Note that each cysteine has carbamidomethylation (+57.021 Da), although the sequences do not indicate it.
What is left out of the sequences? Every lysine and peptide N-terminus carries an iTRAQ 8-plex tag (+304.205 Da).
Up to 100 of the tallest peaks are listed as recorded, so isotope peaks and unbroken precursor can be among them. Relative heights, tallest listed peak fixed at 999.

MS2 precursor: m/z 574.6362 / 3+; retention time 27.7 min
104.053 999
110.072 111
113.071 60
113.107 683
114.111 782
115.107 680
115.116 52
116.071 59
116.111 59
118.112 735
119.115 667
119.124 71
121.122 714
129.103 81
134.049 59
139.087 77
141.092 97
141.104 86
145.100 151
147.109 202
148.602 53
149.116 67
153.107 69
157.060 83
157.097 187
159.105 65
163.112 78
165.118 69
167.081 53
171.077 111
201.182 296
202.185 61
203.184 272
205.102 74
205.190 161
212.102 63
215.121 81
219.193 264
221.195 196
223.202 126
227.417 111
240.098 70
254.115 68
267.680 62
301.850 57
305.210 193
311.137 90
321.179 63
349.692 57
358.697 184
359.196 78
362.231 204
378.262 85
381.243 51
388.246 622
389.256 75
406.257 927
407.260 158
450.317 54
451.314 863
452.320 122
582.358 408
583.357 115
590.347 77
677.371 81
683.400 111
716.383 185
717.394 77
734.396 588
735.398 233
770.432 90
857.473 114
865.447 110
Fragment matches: 451.314 y1 | 582.358 y2 | 683.400 y3 | 770.432 y4 | 857.473 y5 | 406.257 b1 | 590.347 b3 | 677.371 b4 | 734.396 b5 | 865.447 b6 | 716.383 b5-H2O | 378.262 a1 | 104.053 M immonium | 305.210 intact tag | 113.107 reporter | 114.111 reporter | 115.107 reporter | 115.116 reporter | 116.111 reporter | 118.112 reporter | 119.115 reporter | 121.122 reporter | 407.260 b1 iso1 | 452.320 y1 iso1 | 583.357 y2 iso1 | 735.398 b5 iso1
ID: TPSSGMSSTMK
Reliability: high, 99%
Modified residues: only the fixed ones; Intensity explained: 65%; Protein match: Ubiquitin protein ligase E3 component n-recognin 4 (UBR4, A0A452FNZ8); Residues: 1730-1740; Protein's organism: Capra hircus; Neutral mass: 1720.887 Da; Residues whose order the peaks leave open: P2-S3

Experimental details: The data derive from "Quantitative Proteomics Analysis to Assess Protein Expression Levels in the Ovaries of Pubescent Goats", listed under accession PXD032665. This sample is of Capra hircus origin. Sample conditions: strain: Anhui white goat; material: ovary; itraq mix: prepubertal and pubertal ovaries. Digestion: trypsin. Spectra from Q Exactive HF.